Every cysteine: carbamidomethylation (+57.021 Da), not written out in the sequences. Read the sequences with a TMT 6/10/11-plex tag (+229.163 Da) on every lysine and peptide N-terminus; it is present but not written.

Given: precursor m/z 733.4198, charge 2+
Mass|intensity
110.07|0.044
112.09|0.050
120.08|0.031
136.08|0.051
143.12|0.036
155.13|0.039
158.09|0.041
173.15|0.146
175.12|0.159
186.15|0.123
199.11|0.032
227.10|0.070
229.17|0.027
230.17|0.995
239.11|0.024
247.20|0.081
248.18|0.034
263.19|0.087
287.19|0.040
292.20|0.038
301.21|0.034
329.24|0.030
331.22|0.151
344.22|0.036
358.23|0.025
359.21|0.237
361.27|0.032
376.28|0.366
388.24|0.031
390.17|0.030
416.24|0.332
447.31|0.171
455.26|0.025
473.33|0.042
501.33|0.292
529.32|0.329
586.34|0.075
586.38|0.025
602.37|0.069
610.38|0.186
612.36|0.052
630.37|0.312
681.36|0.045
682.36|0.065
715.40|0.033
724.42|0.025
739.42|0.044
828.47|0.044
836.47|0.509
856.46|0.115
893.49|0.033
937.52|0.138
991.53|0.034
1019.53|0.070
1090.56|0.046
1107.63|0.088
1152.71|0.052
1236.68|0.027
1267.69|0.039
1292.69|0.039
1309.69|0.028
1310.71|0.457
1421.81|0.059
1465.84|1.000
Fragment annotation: y1 (376.28), y2 (447.31), y3 (610.38), y4 (739.42), y5 (836.47), y6 (937.52), y8 (1107.63), b1 (359.21), b2 (416.24), b3 (529.32), b4 (630.37), b6 (856.46), b7 (1019.53), b8 (1090.56), b4-H2O (612.36), a1 (331.22), a2 (388.24), a3 (501.33), a4 (602.37), a6 (828.47), a7 (991.53), parent-H2O 2+ (724.42), parent (1465.84), TP internal (199.11), PE internal (227.10), PEY internal (390.17), imm(Y) (136.08), whole tag (230.17)
Candidates, best first:
* EGITPEYAK (0.99)
Modifications: only the fixed ones
Molecular formula: C61[13C]8H110N12[15N]2O20
Theoretical neutral mass: 1464.8230 Da
Precursor mass error: +1.4 ppm
Intensity explained: 73%
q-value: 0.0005
Protein match: Malic enzyme (NAD-binding) (maeA, Q0K6Z3)
Location: 539-547
Neutral mass: 1464.825 Da
Stretches of unproven order: none

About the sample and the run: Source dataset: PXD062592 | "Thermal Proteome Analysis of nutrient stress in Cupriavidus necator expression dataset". Sample from Cupriavidus necator H16. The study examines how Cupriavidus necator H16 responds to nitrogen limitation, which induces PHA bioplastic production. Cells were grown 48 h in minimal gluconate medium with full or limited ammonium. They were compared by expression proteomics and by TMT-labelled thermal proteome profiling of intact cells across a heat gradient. The sample: strain: H16; material: cells. The proteins were cleaved with trypsin. Acquisition was done on Q Exactive. Charge deconvolution was applied to those fragments whose charge was readable.